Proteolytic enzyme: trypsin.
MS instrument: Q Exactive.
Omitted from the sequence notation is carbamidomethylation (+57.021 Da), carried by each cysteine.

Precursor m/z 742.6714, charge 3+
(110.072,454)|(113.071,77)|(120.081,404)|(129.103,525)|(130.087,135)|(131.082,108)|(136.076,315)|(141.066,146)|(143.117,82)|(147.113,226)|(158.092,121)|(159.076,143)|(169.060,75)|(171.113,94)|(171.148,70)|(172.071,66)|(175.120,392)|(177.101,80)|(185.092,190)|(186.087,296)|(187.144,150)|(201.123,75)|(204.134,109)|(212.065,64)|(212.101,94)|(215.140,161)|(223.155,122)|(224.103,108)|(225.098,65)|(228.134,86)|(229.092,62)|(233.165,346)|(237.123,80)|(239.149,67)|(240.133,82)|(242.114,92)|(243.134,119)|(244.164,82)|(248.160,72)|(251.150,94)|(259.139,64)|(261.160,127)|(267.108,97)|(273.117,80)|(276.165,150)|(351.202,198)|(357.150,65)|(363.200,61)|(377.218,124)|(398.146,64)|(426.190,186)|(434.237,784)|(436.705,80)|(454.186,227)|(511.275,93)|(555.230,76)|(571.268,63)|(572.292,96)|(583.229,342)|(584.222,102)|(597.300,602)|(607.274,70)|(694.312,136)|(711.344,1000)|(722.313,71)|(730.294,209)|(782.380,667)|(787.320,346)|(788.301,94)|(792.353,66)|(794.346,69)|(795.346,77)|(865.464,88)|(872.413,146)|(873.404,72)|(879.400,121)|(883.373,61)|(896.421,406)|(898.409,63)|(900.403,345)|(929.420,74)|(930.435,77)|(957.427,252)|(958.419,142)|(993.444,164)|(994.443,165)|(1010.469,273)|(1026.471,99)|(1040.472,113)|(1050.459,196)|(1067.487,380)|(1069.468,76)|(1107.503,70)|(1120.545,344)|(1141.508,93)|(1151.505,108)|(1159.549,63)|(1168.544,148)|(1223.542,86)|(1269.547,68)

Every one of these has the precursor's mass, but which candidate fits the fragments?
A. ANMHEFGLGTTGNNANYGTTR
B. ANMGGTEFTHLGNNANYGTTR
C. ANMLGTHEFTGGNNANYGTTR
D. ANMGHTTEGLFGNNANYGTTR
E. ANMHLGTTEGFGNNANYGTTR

Result: A, ANMHEFGLGTTGNNANYGTTR.

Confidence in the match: very strong
Ions assigned:
  711.344 y6
  434.237 y4
  782.380 y7
  597.300 y5
  110.072 immonium H
  896.421 y8
  120.081 immonium F
  175.120 y1
  1067.487 y10
  787.320 b7
  900.403 b8
  583.229 b5
  136.076 immonium Y
  186.087 b2
  1010.469 y9
  957.427 b9
  454.186 b4
  730.294 b6
  1050.459 y10-NH3
  426.190 a4
  994.443 y9-NH3 isotope
  993.444 y9-NH3
  276.165 y2
  1168.544 y11
  141.066 GT-H2O internal
  872.413 a8
  159.076 GT internal
  694.312 y6-NH3
  377.218 y3
  879.400 y8-NH3
  158.092 a2
  1040.472 b10-H2O
  1151.505 y11-NH3
  131.082 GT-CO internal
  267.108 HE internal
  171.113 GL internal
  1141.508 b11-H2O
  228.134 GLG internal
  143.117 GL-CO internal
  273.117 TGN internal
  1069.468 y20-NH3²⁺
  169.060 b2-NH3
  172.071 GN internal
  357.150 GNNA internal
  259.139 y2-NH3
  229.092 NN internal
  883.373 b8-NH3